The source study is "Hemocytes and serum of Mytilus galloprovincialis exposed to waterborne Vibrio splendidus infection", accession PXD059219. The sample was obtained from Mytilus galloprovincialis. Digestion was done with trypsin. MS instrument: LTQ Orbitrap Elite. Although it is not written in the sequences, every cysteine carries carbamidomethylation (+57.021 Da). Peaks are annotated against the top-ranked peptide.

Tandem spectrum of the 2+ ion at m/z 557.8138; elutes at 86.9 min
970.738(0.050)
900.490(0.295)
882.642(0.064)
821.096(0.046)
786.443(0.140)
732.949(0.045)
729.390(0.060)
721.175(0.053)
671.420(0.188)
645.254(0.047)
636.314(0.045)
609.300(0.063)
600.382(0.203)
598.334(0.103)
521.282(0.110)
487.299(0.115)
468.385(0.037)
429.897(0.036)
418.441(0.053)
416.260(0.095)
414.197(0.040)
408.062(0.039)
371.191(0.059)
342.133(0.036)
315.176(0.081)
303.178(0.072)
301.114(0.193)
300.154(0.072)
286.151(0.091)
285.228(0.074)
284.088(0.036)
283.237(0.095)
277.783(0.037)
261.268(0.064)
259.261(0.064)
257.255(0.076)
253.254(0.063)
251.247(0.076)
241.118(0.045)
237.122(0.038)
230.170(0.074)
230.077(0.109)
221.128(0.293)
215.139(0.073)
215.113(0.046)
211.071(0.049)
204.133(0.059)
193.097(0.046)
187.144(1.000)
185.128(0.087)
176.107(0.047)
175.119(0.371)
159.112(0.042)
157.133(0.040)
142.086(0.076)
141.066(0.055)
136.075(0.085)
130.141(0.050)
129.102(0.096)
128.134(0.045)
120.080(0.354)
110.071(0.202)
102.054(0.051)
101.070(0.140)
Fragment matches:
a2+: 187.144
y1+: 175.119
y8+: 900.490
y5+: 600.382
int(NDA): 301.114
y6+: 671.420
imm. Q: 101.070
y7+: 786.443
y4+: 487.299
y3+: 416.260
y2-NH3+: 286.151
b2+: 215.139
int(DAL): 300.154
y2+: 303.178
int(DALA): 371.191
int(LNDA): 414.197
First choice: TLNDALAIQR - 99%
Modified residues: none
Chemical formula: C47H83N15O16
Mass error: -1.1 ppm
Intensity explained: 47%
Bonds covered: 8 of 9
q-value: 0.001
Taxon: Mytilus galloprovincialis
Order not shown by the fragments: T1-L2